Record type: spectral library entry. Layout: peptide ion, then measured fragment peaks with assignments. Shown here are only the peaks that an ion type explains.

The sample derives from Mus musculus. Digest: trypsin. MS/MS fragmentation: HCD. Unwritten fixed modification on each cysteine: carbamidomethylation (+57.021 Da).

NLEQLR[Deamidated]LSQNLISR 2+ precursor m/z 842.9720
102.055   8% Imm-E
175.119   17% y1+
200.139   66% a2+
211.107   11% b2-NH3+
228.134   74% b2+
240.098   14% internal EQ-H2O
242.150   9% internal QL
258.108   18% internal EQ
262.150   41% y2+
340.149   8% b3-NH3+
353.180   9% internal LEQ-H2O
357.176   37% b3+
371.193   12% internal LEQ
375.234   19% y3+
468.208   10% b4-NH3+
485.234   28% b4+
488.318   9% y4+
581.291   9% b5-NH3+
598.317   18% b5+
602.362   19% y5+
730.419   24% y6+
817.451   96% y7+
930.535   100% y8+
1070.593   24% y9-NH3+
1087.621   31% y9+
1183.679   16% y10-NH3+
1200.700   19% y10+
1311.740   11% y11-NH3+
1328.764   13% y11+
Match confidence: 90%